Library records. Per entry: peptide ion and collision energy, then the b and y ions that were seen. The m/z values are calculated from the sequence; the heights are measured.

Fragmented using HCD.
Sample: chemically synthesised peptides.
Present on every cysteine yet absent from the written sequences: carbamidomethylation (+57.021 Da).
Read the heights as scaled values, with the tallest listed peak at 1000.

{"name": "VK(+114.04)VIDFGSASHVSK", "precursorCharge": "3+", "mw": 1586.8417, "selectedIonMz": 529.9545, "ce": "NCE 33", "mz": [147.1128, 234.1448, 235.6397, 279.1557, 314.6743, 333.2133, 335.2001, 342.2136, 358.1903, 386.7010, 408.7343, 437.2451, 441.2820, 460.2352, 470.2722, 517.7487, 554.3660, 557.3042, 574.2908, 623.8250, 628.3413, 669.3930, 715.3734, 721.3754, 744.8939, 772.3948, 816.4614, 873.4828, 919.4632, 960.5149, 1034.4901, 1147.5742], "int": [180, 310, 20, 70, 150, 210, 90, 450, 280, 220, 40, 30, 310, 190, 230, 70, 180, 590, 80, 70, 570, 950, 610, 30, 70, 1000, 140, 130, 280, 60, 440, 80], "annotation": ["y1", "y2", "y4++", "y5++", "y6++", "y3", "b5++", "b2", "y7++", "y8++", "b6++", "b7++", "b3", "y9++", "y4", "y10++", "b4", "y5", "y11++", "y12++", "y6", "b5", "y7", "b13++", "y13++", "y8", "b6", "b7", "y9", "b8", "y10", "y11"]}

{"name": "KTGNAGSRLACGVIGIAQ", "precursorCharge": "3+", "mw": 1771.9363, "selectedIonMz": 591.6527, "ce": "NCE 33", "mz": [147.0764, 218.1135, 230.1499, 388.2191, 472.2514, 558.7826, 587.2933, 622.8427, 636.8275, 651.3533, 693.3695, 721.8802, 778.4223, 813.9409, 956.5272, 1272.6477], "int": [1000, 600, 10, 10, 10, 20, 160, 300, 390, 30, 140, 580, 160, 70, 10, 20], "annotation": ["y1", "y2", "b2", "y4", "b5", "b11++", "b12++", "y12++", "b13++", "y13++", "b14++", "b15++", "b16++", "b17++", "b10", "b13"]}

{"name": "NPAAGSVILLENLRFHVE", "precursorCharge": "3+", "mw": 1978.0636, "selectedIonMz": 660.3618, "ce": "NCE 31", "mz": [148.0604, 212.1030, 247.1288, 283.1401, 354.1772, 384.1878, 411.1987, 457.7458, 498.2307, 522.2671, 578.8091, 597.2991, 635.3511, 687.3573, 691.8932, 710.3832, 741.4274, 784.9434, 800.4413, 813.4541, 823.4672, 848.9727, 866.9783, 884.4912, 914.4843, 916.5125, 933.0176, 1043.5269, 1156.6110, 1269.6949, 1382.7791], "int": [60, 1000, 250, 530, 240, 160, 40, 50, 20, 70, 180, 20, 320, 100, 400, 40, 210, 160, 50, 430, 20, 410, 10, 200, 120, 10, 20, 180, 200, 140, 50], "annotation": ["y1", "b2", "y2", "b3", "b4", "y3", "b5", "y7++", "b6", "y8++", "y9++", "b7", "y10++", "y5", "y11++", "b8", "y12++", "y13++", "y6", "y14++", "b9", "y15++", "b16++", "y16++", "y7", "b17++", "y17++", "y8", "y9", "y10", "y11"]}

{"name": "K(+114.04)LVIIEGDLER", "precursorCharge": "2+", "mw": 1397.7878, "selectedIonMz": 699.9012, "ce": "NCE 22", "mz": [356.2292, 417.2456, 455.2976, 568.3817, 589.2940, 681.4658, 718.3366, 810.5084, 831.4207, 944.5048, 982.5568, 1043.5731, 1156.6572], "int": [430, 70, 720, 390, 180, 220, 390, 130, 560, 990, 50, 1000, 100], "annotation": ["b2", "y3", "b3", "b4", "y5", "b5", "y6", "b6", "y7", "y8", "b8", "y9", "y10"]}

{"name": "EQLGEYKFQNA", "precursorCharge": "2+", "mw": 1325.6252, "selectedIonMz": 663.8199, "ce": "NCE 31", "mz": [204.0979, 258.1085, 332.1565, 371.1925, 479.2249, 557.2566, 607.3198, 770.3832, 899.4258, 956.4472, 995.4833, 1069.5312, 1123.5419], "int": [303, 1000, 67, 101, 79, 56, 281, 382, 169, 540, 45, 326, 45], "annotation": ["y2", "b2", "y3", "b3", "y4", "b5", "y5", "y6", "y7", "y8", "b8", "y9", "b9"]}

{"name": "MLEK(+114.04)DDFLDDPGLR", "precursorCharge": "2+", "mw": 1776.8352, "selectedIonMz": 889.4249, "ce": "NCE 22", "mz": [175.1190, 245.1318, 345.2245, 374.1744, 442.2773, 557.3042, 616.3123, 672.3311, 702.8413, 731.3392, 767.3626, 785.4152, 823.9047, 846.3662, 932.4836, 993.4346, 1047.5105, 1106.5187, 1162.5375, 1221.5457, 1336.5725, 1404.6754, 1533.7180, 1603.7308], "int": [50, 60, 10, 50, 1000, 180, 140, 140, 180, 110, 370, 120, 90, 100, 110, 100, 120, 130, 200, 130, 490, 70, 40, 20], "annotation": ["y1", "b2", "y3", "b3", "y4", "y5", "b4", "y6", "y11++", "b5", "y12++", "y7", "y13++", "b6", "y8", "b7", "y9", "b8", "y10", "b9", "b10", "y11", "y12", "b13"]}

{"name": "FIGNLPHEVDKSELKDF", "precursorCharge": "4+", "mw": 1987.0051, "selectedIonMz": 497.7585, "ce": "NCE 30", "mz": [166.0863, 261.1598, 281.1132, 369.6871, 409.2082, 433.7346, 449.5577, 481.9087, 491.2480, 504.2691, 519.6033, 522.2922, 540.7822, 557.6177, 576.6248, 605.3035, 608.3160, 614.3195, 651.3348, 673.8329, 722.3594, 738.3668, 778.9014, 779.4199, 835.9229, 864.4336, 866.4618, 981.4888, 1080.5571, 1209.5997], "int": [200, 150, 110, 30, 120, 70, 60, 210, 30, 20, 100, 120, 30, 40, 510, 60, 20, 90, 50, 230, 1000, 100, 70, 70, 30, 120, 30, 20, 30, 60], "annotation": ["y1", "b2", "y2", "y6++", "y3", "y7++", "y11+++", "y12+++", "y8++", "b9++", "y13+++", "y4", "y9++", "y14+++", "y15+++", "y10++", "b16+++", "y16+++", "y5", "y11++", "y12++", "y6", "y13++", "b7", "y14++", "y15++", "y7", "y8", "y9", "y10"]}

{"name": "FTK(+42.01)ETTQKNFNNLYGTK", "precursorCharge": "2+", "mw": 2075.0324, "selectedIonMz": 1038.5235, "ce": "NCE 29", "mz": [147.1128, 248.1605, 249.1234, 305.1819, 419.2289, 468.2453, 548.2715, 581.3293, 649.3192, 695.3723, 714.3675, 748.3624, 764.8914, 809.4152, 878.4254, 914.4654, 956.4836, 964.9893, 965.4707, 1006.5204, 1070.5265, 1198.6215, 1267.6317, 1326.6801, 1427.7278, 1528.7754, 1657.8180], "int": [220, 210, 70, 880, 360, 1000, 420, 280, 80, 270, 110, 90, 110, 250, 90, 330, 600, 190, 380, 110, 800, 590, 70, 260, 270, 270, 70], "annotation": ["y1", "y2", "b2", "y3", "b3", "y4", "b4", "y5", "b5", "y6", "y12++", "b12++", "y13++", "y7", "b7", "y15++", "y8", "y16++", "b16++", "b8", "y9", "y10", "b10", "y11", "y12", "y13", "y14"]}